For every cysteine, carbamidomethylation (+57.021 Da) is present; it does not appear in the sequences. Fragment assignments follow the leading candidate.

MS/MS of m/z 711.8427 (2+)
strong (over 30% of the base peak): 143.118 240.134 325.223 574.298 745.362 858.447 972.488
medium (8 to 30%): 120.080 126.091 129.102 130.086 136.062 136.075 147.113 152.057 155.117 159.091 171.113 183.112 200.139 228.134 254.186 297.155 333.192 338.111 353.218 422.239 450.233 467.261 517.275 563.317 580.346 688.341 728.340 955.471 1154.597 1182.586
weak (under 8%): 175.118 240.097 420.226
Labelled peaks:
745.362	y7
972.488	y9
143.118	a2
858.447	y8
240.134	b3-H3PO4
574.298	y5
517.275	y4
688.341	y6
467.261	b5-H3PO4
147.113	y1
333.192	y2
129.102	y1-H2O
171.113	b2
955.471	y9-NH3
353.218	b4-H3PO4
159.091	immonium W
580.346	b6-H3PO4
130.086	y1-NH3
1154.597	y11-H3PO4
200.139	internal LN-CO
338.111	b3
728.340	y7-NH3
228.134	internal LN
420.226	y3
Candidate: AVS[+79.9663]LNLGNGPSWK (confidence 99%)
Modified residues: phosphorylation on S3
Monoisotopic mass: 1421.6704 Da
Precursor mass error: +0.3 ppm
Backbone bonds with an ion: 11 of 12
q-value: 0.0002
Protein: Protein PIMREG (Pimreg, Q8BFY7)
Residues: 56-68
Protein's organism: Mus musculus
Precursor neutral mass: 1421.671 Da
Residues the ladder does not order: A1-V2

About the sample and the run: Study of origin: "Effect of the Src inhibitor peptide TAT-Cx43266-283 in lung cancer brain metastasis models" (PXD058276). The sample derives from Mus musculus. Sample conditions: extract: phosphopeptides (titanium dioxide enrichment). The protein sample was treated with trypsin for digestion. Spectra from Q Exactive.